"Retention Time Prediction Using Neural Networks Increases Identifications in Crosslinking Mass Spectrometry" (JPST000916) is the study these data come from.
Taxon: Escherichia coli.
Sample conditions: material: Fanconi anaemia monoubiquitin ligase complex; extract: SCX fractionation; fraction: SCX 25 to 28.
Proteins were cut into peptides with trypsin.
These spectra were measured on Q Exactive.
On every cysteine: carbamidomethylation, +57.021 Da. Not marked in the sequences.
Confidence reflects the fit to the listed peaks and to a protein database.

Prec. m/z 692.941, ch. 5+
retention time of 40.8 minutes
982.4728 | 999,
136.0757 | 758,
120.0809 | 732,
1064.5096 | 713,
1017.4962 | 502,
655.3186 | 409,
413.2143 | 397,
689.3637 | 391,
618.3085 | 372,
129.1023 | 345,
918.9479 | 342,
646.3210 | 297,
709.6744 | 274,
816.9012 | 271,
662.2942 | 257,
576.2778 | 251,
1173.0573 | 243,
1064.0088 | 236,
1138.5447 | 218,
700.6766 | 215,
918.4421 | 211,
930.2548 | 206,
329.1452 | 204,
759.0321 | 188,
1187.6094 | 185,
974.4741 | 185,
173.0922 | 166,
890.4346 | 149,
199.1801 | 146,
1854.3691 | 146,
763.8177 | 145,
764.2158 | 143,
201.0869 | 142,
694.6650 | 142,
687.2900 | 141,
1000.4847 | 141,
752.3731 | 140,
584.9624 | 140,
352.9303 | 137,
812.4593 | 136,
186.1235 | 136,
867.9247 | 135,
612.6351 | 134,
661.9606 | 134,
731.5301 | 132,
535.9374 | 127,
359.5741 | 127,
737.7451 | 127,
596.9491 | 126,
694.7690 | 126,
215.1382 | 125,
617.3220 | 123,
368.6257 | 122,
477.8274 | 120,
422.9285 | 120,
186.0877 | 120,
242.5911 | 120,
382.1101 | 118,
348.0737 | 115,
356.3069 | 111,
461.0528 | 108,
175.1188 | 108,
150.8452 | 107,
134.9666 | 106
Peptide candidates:
1. AEKKQWHETLHDQFGQYFAVDNVLYHEK, 0.90
Modifications: none | Elemental formula: C159H226N42O46 | Calculated mass: 3459.6636 Da | Cleavages seen: 12 of 27 | Source protein: Polyamine aminopropyltransferase (speE, P66834) | Protein's organism: Escherichia coli | Observed mass: 3459.669 Da | Residues the ladder does not order: A1-E2, K3-T9, L10-D12, Q13-G15, D21-V23, H26-K28
Ions assigned:
immonium F	120.0809
y1-H2O	129.1023
immonium Y	136.0757
a2	173.0922
internal GQ	186.0877
b2	201.0869
internal TL	215.1382
internal VDN	329.1452
y3	413.2143
y4	576.2778
b15³⁺	612.6351
b10-H2O²⁺	617.3220
b16³⁺	655.3186
y5	689.3637
b17³⁺	709.6744
b12²⁺	752.3731
b15²⁺	918.4421
b15²⁺ M+1	918.9479
b16²⁺	982.4728
y8-NH3	1000.4847
y8	1017.4962
b17²⁺	1064.0088
b9	1138.5447
b19²⁺	1173.0573
y10	1187.6094